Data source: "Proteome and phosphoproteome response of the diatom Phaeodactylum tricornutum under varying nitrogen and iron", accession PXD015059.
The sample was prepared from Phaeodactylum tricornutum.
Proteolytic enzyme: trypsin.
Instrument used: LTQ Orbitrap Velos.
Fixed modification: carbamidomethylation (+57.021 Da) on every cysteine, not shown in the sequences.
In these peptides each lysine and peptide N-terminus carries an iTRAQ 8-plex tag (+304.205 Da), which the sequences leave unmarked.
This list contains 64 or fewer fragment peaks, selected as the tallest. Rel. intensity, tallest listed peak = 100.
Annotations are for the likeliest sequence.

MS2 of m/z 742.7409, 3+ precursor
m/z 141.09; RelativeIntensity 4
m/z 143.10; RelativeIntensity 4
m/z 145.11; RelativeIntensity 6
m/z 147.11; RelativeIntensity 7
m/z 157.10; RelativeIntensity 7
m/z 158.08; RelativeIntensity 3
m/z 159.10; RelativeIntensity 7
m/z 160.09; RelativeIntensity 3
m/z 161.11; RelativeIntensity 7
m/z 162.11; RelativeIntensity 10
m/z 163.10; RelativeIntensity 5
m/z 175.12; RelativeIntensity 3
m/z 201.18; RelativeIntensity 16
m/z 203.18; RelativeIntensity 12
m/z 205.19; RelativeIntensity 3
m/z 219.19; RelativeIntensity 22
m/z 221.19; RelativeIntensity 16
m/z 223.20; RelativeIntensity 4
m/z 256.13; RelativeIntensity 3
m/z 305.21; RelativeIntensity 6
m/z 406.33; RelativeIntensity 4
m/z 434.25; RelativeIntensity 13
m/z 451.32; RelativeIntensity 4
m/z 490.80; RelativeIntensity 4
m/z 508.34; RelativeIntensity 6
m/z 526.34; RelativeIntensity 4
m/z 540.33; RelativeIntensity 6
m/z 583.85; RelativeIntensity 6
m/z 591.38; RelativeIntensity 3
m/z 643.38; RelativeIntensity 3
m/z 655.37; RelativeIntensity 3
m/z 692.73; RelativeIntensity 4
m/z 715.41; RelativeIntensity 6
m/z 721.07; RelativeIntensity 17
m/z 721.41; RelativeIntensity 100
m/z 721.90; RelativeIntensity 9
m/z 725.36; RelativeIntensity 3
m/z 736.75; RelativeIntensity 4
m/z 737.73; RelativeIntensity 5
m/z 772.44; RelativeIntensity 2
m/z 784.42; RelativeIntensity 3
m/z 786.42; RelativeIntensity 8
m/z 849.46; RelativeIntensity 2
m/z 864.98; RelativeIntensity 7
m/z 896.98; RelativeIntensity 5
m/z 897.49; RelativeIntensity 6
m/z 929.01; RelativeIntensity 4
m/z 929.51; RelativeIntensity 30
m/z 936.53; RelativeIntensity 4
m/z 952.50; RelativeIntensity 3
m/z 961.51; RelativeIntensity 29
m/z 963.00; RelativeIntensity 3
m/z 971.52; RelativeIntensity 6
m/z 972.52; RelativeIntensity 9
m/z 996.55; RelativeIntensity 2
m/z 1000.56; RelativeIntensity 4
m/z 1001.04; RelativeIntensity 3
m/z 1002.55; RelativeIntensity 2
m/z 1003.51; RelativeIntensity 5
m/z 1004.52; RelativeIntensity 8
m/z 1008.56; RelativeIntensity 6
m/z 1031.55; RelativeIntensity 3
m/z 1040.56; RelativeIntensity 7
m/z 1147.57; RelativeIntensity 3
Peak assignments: 451.32 = y_1 | 508.34 = y_2 | 655.37 = y_3 | 784.42 = y_4 | 1147.57 = y_7 | 896.98 = y_11 2+ | 434.25 = b_1 | 490.80 = b_4 2+ | 540.33 = b_5 2+ | 583.85 = b_6 2+ | 721.90 = b_8 2+ | 786.42 = b_9 2+ | 849.46 = y_5-CH4SO | 864.98 = y_11-CH4SO 2+ | 721.41 = prec-CH4SO 3+ | 736.75 = prec-H2O 3+ | 305.21 = whole tag | 897.49 = y_11 2+ isotope
Peptide call: EGGKVSFEEM[Oxidation]GK (probable)
PTMs: oxidation on M10 | Chemical formula: C76[13C]21H160N23[15N]3O30S | Monoisotopic mass: 2225.2130 Da | Error: -5.4 ppm | Intensity explained: 38% | Backbone bonds with an ion: 8 of 11 | Protein match: HMG box domain-containing protein (PHATRDRAFT_50240, B7GDF0) | Position in protein: 79-90 | Protein's organism: Phaeodactylum tricornutum | Precursor neutral mass: 2225.201 Da